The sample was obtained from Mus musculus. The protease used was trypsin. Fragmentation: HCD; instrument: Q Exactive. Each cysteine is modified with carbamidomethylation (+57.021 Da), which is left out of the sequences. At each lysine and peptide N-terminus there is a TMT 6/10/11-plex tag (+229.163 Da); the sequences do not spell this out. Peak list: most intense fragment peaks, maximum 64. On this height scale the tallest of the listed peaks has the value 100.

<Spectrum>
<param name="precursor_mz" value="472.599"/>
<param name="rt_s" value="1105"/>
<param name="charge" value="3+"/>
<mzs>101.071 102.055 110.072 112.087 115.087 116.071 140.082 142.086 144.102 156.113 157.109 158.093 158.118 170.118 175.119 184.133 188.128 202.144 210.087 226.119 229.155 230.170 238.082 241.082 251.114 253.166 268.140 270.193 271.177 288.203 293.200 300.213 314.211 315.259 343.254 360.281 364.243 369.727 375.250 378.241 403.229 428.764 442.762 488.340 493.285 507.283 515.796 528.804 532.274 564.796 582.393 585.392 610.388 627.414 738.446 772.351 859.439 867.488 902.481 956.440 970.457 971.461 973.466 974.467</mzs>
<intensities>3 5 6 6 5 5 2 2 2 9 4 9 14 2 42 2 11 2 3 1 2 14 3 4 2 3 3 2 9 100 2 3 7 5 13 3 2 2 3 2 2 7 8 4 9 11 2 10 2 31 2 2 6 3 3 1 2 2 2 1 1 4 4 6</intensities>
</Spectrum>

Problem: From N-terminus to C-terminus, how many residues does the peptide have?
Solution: It contains 9 residues.

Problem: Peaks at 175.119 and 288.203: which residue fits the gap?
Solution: Difference 113.084, in line with leucine or isoleucine (L/I) (residue mass 113.084).

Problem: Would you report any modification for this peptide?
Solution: No, none to report.

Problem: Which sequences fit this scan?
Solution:
1. LQRQEEDIR: 99%

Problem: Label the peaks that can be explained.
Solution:
ion	m/z
Imm-Q	101.07
Imm-E	102.06
Imm-R-NH3	112.09
y(1)-H2O	157.11
y(1)-NH3	158.09
y(1)	175.12
cleaved tag	230.17
y(2)-H2O	270.19
y(2)-NH3	271.18
y(2)	288.20
b(3)^2+	314.21
a(1)	315.26
b(1)	343.25
b(4)-NH3^2+	369.73
b(4)^2+	378.24
y(3)	403.23
b(5)^2+	442.76
b(6)^2+	507.28
y(4)	532.27
b(7)^2+	564.80
b(3)-NH3	610.39
b(3)	627.41
b(4)-NH3	738.45
y(6)-NH3	772.35
b(5)-NH3	867.49

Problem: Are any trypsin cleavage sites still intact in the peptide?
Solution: 1, namely after R3.

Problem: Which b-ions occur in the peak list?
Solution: b1, b3, b4, b5, b6 and b7.

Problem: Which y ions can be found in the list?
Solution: y1, y2, y3 and y4.